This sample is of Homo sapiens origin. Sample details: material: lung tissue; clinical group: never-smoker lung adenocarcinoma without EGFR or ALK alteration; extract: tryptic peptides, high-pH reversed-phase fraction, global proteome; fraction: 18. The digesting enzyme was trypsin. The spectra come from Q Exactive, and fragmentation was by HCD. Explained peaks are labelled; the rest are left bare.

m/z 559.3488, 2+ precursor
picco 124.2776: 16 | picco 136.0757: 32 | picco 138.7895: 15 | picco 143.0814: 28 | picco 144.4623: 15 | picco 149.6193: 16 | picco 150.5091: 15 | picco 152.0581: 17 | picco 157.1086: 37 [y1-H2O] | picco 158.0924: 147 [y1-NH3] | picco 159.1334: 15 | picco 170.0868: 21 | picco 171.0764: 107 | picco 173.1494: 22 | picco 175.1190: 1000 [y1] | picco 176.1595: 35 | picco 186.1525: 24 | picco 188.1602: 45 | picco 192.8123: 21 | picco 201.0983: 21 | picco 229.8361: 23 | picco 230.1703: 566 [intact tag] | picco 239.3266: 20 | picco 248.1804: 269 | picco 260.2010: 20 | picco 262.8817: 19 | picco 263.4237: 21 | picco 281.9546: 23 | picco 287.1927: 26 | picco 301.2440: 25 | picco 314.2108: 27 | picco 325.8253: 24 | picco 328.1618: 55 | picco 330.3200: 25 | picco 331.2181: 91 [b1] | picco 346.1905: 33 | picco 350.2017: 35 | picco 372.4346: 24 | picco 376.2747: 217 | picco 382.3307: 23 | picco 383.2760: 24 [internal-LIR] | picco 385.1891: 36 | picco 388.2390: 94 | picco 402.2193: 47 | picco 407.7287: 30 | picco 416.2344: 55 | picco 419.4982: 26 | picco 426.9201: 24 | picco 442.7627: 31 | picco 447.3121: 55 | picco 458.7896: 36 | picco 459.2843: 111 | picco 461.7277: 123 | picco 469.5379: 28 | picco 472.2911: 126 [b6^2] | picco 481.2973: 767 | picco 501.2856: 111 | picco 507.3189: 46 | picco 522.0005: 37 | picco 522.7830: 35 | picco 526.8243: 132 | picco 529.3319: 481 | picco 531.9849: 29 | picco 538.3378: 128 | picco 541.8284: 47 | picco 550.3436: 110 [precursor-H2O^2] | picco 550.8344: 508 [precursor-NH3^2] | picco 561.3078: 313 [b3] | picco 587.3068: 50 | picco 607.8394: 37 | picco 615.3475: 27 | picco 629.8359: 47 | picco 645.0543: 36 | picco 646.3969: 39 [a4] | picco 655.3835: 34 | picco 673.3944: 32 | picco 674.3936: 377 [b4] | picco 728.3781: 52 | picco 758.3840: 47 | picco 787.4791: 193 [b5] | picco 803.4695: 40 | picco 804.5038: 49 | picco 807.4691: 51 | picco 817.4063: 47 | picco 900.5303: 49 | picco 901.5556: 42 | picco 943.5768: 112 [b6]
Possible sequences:
#1 (tmt)-TTELIRR (0.80)
#2 something else (0.20)